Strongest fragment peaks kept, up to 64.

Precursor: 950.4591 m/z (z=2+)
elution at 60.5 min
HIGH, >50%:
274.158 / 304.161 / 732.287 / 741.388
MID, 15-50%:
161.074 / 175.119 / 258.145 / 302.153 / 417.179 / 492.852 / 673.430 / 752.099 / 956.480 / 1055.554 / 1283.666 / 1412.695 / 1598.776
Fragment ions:
175.119: y1
304.161: y2
741.388: y6
956.480: y8
1055.554: y9
1283.666: y11
1412.695: y12
1598.776: y14
302.153: b2
417.179: b3
732.287: b6
161.074: a1
274.158: a2
ID: (cam)-MLDAEDIVNTPKPDER
Match confidence: 65%
Other contenders: M(cam)LDAEDIVNTPKPDER (confidence 5%)
Localization is not certain.
Measured neutral mass: 1898.904 Da

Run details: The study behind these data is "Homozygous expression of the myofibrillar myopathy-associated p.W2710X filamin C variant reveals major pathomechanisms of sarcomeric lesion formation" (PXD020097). Origin (species): Mus musculus. The sample: material: soleus muscle fiber sarcoplasm, laser-microdissected; extract: tryptic digest. The protein sample was treated with trypsin for digestion. The peptides were measured on Q Exactive.